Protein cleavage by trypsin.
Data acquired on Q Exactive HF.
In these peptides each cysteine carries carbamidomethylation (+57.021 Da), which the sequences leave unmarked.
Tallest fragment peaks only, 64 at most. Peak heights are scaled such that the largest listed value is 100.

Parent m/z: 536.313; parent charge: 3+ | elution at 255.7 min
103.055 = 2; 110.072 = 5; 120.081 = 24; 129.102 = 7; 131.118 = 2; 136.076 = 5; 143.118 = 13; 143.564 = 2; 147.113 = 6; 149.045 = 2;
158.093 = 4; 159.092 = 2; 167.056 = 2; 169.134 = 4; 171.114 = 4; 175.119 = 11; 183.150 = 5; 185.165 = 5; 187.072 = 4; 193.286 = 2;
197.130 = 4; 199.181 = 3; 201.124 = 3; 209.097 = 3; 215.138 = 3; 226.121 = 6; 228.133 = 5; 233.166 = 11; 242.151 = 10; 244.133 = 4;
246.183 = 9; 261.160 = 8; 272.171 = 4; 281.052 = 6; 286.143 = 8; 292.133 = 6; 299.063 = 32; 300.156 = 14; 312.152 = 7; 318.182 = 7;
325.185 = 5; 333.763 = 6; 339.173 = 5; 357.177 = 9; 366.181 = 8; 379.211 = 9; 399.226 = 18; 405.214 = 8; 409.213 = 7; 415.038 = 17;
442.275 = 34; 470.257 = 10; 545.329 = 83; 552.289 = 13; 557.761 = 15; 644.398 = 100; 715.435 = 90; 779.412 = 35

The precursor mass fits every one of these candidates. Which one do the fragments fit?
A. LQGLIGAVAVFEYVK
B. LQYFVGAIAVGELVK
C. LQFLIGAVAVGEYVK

Choose B, LQYFVGAIAVGELVK. Series b and y, matched ions: 3 for A, 9 for B and 3 for C.

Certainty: 0.99
Explained peaks:
m/z 120.08: immonium F
m/z 129.10: y1-18
m/z 136.08: immonium Y
m/z 143.12: int AV-28
m/z 147.11: y1
m/z 171.11: int AV
m/z 187.07: int GE
m/z 228.13: int VGA
m/z 242.15: b2
m/z 246.18: y2
m/z 286.14: int VGE
m/z 292.13: int QY
m/z 300.16: int GEL
m/z 357.18: int AVGE
m/z 399.23: int VGEL
m/z 405.21: b3
m/z 545.33: y5
m/z 552.29: b4
m/z 644.40: y6
m/z 715.44: y7
m/z 779.41: b7